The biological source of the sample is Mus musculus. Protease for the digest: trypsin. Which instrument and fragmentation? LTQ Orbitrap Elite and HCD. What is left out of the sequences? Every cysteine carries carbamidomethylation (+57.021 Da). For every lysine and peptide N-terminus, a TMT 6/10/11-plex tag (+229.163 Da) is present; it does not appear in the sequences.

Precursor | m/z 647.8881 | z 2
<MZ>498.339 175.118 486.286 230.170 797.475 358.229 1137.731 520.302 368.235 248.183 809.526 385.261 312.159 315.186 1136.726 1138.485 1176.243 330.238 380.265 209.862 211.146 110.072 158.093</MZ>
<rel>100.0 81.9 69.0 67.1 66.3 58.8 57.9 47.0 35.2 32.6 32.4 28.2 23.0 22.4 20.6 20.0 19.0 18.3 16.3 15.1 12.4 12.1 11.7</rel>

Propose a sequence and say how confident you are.
QQPVDIPLR 99%

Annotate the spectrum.
158.09 [y1-NH3] | 175.12 [y1] | 211.15 [IP internal] | 230.17 [intact tag] | 312.16 [PVD internal] | 358.23 [b1] | 486.29 [b2] | 498.34 [y4]

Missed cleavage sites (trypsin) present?
No, none.

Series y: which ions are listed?
y1 and y4.